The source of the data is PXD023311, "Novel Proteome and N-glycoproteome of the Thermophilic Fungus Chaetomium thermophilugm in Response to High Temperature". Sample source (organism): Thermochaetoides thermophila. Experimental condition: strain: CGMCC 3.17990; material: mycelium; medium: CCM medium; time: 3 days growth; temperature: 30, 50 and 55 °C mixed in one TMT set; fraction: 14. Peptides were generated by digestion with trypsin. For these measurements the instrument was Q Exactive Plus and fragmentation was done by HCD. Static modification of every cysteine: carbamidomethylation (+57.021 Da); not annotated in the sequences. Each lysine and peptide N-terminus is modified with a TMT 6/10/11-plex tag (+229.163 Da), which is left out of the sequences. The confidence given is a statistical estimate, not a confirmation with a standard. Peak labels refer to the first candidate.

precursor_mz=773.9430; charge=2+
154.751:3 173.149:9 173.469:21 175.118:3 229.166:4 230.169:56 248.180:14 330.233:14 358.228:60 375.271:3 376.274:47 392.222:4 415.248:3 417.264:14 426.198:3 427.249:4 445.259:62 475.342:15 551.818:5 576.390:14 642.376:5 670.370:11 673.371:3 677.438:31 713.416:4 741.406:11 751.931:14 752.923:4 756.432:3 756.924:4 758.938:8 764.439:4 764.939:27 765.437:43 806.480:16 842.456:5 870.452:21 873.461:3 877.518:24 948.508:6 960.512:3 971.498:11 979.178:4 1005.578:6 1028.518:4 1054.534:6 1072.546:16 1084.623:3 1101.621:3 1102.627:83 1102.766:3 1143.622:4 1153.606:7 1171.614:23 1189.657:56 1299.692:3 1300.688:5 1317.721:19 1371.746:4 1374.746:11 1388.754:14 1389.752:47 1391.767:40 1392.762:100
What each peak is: 376.27 = y1 +K, 475.34 = y2 +V, 576.39 = y3 +T, 677.44 = y4 +T, 806.48 = y5 +E, 877.52 = y6 +A, 1005.58 = y7 +Q, 1102.63 = y8 +P, 551.82 = y8++, 1189.66 = y9 +S, 358.23 = b1 +Q, 445.26 = b2 +S, 670.37 = b4 +PQ, 741.41 = b5 +A, 870.45 = b6 +E, 971.50 = b7 +T, 1072.55 = b8 +T, 1171.61 = b9 +V, 1084.62 = y8-H2O, 427.25 = b2-H2O, 1054.53 = b8-H2O, 1153.61 = b9-H2O, 330.23 = a1, 417.26 = a2, 642.38 = a4, 713.42 = a5, 842.46 = a6, 1143.62 = a9, 764.94 = precursor-H2O++, 765.44 = precursor-NH3++, 426.20 = int(PQAE), 230.17 = whole tag
Candidate peptides:
1. QSPQAETTVK [near certain]
Modifications: only the fixed ones | Chemical formula: C61[13C]8H117N15[15N]2O22 | Precursor mass error: -3.5 ppm | Bonds covered: 9 of 9 | Source protein: Translation initiation factor 3 C-terminal domain-containing protein (CTHT_0028970, G0S810) | Protein positions: 69-78 | Taxon: Chaetomium thermophilum | Order not fixed by the main ion series: none